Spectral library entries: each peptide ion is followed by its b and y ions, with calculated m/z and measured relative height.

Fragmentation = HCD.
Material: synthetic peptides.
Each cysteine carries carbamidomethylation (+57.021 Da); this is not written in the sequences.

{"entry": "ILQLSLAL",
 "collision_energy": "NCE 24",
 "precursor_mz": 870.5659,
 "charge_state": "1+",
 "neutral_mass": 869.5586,
 "msms": {"227.175": [3, "b2"],"355.234": [46, "b3"],"403.255": [2, "y4"],"468.318": [30, "b4"],"516.339": [11, "y5"],"555.350": [44, "b5"],"644.398": [13, "y6"],"668.434": [64, "b6"],"739.471": [100, "b7"],"757.482": [2, "y7"]}}

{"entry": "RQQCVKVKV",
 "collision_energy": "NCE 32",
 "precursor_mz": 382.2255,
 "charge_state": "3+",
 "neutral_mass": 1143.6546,
 "msms": {"118.086": [44, "y1"],"143.087": [2, "b2^2"],"207.116": [14, "b3^2"],"237.176": [2, "y4^2"],"246.181": [66, "y2"],"285.167": [64, "b2"],"287.132": [14, "b4^2"],"345.250": [17, "y3"],"400.713": [2, "b6^2"],"413.226": [100, "b3"],"450.248": [68, "b7^2"],"473.345": [28, "y4"],"514.295": [11, "b8^2"],"572.413": [8, "y5"],"573.256": [64, "b4"],"672.325": [94, "b5"],"732.444": [3, "y6"],"800.420": [55, "b6"],"899.488": [18, "b7"]}}

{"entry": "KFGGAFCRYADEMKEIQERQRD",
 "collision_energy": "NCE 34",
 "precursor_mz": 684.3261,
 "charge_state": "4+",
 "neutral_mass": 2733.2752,
 "msms": {"134.045": [4, "y1"],"276.171": [5, "b2"],"287.656": [12, "y4^2"],"290.146": [1, "y2"],"418.204": [3, "y3"],"472.749": [17, "y7^2"],"537.270": [3, "y8^2"],"574.306": [1, "y4"],"601.318": [3, "y9^2"],"608.319": [1, "b6"],"656.318": [3, "y15^3"],"666.838": [7, "y10^2"],"709.662": [3, "y16^3"],"731.359": [22, "y11^2"],"758.685": [4, "y17^3"],"782.364": [22, "y18^3"],"788.873": [3, "y12^2"],"801.371": [11, "y19^3"],"815.719": [3, "b20^3"],"820.378": [92, "y20^3"],"824.391": [5, "y13^2"],"831.407": [24, "y6"],"869.401": [100, "y21^3"],"905.923": [8, "y14^2"]}}

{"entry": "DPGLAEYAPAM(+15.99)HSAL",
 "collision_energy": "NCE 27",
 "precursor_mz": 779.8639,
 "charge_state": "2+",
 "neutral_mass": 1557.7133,
 "msms": {"132.102": [2, "y1"],"213.087": [36, "b2"],"270.108": [100, "b3"],"383.193": [70, "b4"],"427.230": [19, "y4"],"454.230": [57, "b5"],"574.265": [9, "y5"],"583.272": [45, "b6"],"645.302": [4, "y6"],"678.798": [7, "b13^2"],"714.317": [7, "b14^2"],"722.350": [11, "y14^2"],"742.355": [95, "y7"],"746.336": [33, "b7"],"813.392": [43, "y8"],"817.373": [46, "b8"],"976.456": [32, "y9"],"1105.498": [27, "y10"],"1132.498": [3, "b11"],"1176.535": [54, "y11"]}}